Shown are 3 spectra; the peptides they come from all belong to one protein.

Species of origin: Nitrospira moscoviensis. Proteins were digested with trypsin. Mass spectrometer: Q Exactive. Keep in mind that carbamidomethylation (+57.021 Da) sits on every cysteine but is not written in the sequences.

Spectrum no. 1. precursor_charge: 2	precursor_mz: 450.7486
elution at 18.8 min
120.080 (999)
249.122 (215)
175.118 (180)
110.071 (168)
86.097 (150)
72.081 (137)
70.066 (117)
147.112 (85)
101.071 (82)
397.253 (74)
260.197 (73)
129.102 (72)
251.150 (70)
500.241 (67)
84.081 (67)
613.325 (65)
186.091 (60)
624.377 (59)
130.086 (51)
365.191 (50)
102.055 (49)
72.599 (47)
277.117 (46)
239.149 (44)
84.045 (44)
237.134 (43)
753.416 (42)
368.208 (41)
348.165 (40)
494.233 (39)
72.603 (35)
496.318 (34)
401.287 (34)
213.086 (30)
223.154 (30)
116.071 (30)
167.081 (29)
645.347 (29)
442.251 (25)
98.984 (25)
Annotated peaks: y1 +K (147.112), y2 +L (260.197), y3 +H (397.253), y4 +V (496.318), y5 +Q (624.377), y6 +E (753.416), b2 +FE (277.117), y1-H2O (129.102), y1-NH3 (130.086), y6-H2O 2+ (368.208), a2 (249.122), internal HL-CO (223.154), internal VH (237.134), internal HL (251.150), internal QVH (365.191), internal EQVH (494.233), Imm-V (72.081), Imm-E-H2O (84.045), Imm-K-NH3 (84.081), Imm-L/I (86.097), Imm-Q (101.071), Imm-E (102.055), Imm-H (110.071), Imm-F (120.080)
Candidates: {"FEQVHLK": 0.99}

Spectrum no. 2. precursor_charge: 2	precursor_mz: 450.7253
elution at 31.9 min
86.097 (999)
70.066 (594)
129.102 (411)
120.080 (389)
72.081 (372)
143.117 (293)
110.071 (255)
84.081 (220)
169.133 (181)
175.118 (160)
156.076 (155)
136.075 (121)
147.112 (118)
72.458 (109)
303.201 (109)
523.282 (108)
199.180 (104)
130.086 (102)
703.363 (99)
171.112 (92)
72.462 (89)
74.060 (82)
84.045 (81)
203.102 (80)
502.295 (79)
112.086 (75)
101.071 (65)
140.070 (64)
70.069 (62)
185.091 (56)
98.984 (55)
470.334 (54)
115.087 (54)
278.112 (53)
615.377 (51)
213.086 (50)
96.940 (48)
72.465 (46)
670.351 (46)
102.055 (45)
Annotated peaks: y1 +K (147.112), y3 +GV (303.201), y5 +GY (523.282), y6 +F (670.351), y1-H2O (129.102), y1-NH3 (130.086), b2-H2O (213.086), a1 (102.055), a2 (203.102), internal GYG (278.112), Imm-V (72.081), Imm-T (74.060), Imm-E-H2O (84.045), Imm-K-NH3 (84.081), Imm-F (120.080), Imm-Y (136.075)
Candidates: {"ETFGYGVK": 0.98}

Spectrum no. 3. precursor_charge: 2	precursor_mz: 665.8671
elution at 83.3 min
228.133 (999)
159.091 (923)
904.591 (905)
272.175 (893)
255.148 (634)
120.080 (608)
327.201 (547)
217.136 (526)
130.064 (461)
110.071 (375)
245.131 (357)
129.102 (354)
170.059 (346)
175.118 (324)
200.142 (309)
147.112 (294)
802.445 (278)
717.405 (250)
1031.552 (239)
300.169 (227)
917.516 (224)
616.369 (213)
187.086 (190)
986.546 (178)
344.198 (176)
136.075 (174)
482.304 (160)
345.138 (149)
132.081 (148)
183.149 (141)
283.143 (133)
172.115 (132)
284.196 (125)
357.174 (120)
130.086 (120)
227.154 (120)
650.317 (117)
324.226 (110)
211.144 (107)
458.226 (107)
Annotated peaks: y1 +K (147.112), y5 (616.369), y6 +T (717.405), y8 +SL (917.516), y9 +N (1031.552), b2 +WL (300.169), y1-H2O (129.102), y1-NH3 (130.086), a2 (272.175), internal TQD (345.138), internal QDL (357.174), Imm-W (159.091)
Candidates: {"WLNSLTQDLLK": 0.99}

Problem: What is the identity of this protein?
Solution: DUF3422 domain-containing protein (NITMOv2_3590, A0A0K2GH96).

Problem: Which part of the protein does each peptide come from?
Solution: ETFGYGVK (75-82), FEQVHLK (238-244), WLNSLTQDLLK (264-274).

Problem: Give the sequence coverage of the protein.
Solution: 26 of its 455 residues (6%).